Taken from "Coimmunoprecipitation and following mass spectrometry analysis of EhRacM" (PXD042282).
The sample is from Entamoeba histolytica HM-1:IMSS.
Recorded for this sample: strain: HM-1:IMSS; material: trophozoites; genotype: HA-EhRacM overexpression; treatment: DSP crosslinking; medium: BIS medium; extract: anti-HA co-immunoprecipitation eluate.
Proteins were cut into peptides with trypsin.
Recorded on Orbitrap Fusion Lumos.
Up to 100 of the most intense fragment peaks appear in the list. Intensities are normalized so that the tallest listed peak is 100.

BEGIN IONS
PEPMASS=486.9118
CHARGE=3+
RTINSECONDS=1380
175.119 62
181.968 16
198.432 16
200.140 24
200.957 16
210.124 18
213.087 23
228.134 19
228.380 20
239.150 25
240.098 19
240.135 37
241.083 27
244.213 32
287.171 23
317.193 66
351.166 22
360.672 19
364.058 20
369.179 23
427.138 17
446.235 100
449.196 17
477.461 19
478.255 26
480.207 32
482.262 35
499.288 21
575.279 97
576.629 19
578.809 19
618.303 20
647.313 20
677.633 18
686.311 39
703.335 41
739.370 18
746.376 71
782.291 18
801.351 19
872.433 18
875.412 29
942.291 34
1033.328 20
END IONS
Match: QKEIQEQEEAAR
Conf.: 99%
Modifications: none
Theoretical neutral mass: 1457.7110 Da
Precursor error: +1.7 ppm
Bond coverage: 6 of 11
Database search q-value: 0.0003
Protein match: C2 NT-type domain-containing protein (EHI_169670, C4M8U8)
Protein positions: 216-227
Protein's organism: Entamoeba histolytica
Order not fixed by the main ion series: Q1-I4, Q5-E6
Matched peaks:
175.119,y1
317.193,y3
446.235,y4
575.279,y5
703.335,y6
499.288,b4
686.311,y6-NH3
239.150,b2-H2O
240.135,b2-NH3
369.179,b3-NH3
482.262,b4-NH3
739.370,b6-NH3